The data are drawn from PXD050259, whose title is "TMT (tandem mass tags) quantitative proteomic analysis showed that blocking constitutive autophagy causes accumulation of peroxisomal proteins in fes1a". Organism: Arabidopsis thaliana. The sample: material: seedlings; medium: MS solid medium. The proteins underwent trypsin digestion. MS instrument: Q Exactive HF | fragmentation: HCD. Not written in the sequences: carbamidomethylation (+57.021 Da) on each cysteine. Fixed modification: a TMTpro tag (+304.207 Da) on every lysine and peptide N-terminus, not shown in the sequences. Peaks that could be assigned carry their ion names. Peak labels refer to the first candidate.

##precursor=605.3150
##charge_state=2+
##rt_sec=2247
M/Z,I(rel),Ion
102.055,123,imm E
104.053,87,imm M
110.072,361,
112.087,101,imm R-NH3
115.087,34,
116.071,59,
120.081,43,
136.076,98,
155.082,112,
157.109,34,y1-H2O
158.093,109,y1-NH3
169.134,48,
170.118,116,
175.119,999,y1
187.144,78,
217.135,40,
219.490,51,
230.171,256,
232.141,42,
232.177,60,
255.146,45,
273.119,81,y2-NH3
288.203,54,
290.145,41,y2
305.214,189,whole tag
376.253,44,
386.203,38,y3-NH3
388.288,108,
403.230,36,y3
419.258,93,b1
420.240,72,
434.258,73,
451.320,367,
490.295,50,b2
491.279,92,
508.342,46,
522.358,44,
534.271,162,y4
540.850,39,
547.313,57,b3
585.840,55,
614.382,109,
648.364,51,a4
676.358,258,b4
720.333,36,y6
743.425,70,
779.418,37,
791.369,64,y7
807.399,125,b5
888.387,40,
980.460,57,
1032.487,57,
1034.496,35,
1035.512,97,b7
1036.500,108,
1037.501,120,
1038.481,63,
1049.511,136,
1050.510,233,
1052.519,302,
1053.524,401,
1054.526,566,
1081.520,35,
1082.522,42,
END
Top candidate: NAGEMLDR (confidence 0.99)
Modifications: only the fixed ones
Elemental formula: C43[13C]7H85N13[15N]2O17S
Mass error: +0.9 ppm
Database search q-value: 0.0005
Neutral mass: 1208.615 Da
Stretches of unproven order: none